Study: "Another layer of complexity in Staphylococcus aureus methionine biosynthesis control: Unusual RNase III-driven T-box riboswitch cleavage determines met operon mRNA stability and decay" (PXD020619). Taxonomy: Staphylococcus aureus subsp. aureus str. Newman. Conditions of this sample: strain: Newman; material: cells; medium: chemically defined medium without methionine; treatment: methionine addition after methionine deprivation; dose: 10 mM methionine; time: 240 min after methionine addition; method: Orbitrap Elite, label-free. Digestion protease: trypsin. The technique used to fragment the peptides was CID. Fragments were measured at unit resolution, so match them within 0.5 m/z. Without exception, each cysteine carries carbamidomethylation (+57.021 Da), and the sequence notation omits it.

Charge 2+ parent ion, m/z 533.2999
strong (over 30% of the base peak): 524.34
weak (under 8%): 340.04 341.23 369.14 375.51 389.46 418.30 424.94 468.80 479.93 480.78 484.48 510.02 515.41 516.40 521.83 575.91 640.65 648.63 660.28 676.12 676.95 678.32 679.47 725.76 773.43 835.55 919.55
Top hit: ETGVYQLKK
Posterior probability: 0.99
Other contenders: none
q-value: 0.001; Protein's organism: Staphylococcus aureus; Residues whose order the peaks leave open: G3-V4, Y5-K9
Annotated peaks: 524.34 = p-H2O^2; 679.47 = y5; 468.80 = y8^2; 835.55 = y7; 418.30 = y7^2; 369.14 = b4-H2O